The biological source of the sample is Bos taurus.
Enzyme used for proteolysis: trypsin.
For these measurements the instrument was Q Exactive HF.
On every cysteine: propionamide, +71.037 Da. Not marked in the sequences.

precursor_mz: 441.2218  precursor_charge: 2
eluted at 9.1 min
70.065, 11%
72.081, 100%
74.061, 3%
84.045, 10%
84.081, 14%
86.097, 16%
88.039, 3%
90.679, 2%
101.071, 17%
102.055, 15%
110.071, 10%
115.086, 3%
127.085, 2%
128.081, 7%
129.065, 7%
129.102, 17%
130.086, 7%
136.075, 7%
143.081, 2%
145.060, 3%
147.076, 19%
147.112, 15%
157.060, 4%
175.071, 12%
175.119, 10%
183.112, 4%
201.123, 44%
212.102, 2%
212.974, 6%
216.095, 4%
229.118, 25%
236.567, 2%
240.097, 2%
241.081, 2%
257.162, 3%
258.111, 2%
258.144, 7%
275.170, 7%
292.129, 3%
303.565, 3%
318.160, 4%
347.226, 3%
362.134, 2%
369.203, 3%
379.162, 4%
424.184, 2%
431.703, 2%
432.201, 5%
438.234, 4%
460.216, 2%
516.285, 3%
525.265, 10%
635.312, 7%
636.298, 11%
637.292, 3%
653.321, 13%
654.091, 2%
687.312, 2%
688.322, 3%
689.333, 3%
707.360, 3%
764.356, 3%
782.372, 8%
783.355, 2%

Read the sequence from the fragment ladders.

The neutral mass calculated from the precursor m/z 441.2218 and charge 2+ is 880.429 Da.

The y-ion series, read from the C-terminus, with a start of 19.018 (water plus a proton):
y1 147.112: +128.094 = K
y2 275.170: +128.058 = Q
y3 438.234: +163.064 = Y
y4 525.265: +87.031 = S
y5 653.321: +128.056 = Q
y6 782.372: +129.051 = E
Gap between the last y ion and the whole peptide (MH+): 99.06 = V

Sequence matched: VEQSYQK (theoretical mass 880.429 Da).

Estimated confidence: 0.99
Annotation: y1 (147.112); y2 (275.170); y3 (438.234); y4 (525.265); y5 (653.321); y6 (782.372); b2 (229.118); y1-H2O (129.102); y1-NH3 (130.086); y2-H2O (257.162); y2-NH3 (258.144); y5-H2O (635.312); y5-NH3 (636.298); y5-H2O²⁺ (318.160); y6-H2O (764.356); a2 (201.123); int QS (216.095); int YQ (292.129); int QSY (379.162); imm(V) (72.081); imm(E-H2O) (84.045); imm(K-NH3) (84.081); imm(Q) (101.071); imm(E) (102.055); imm(Y) (136.075)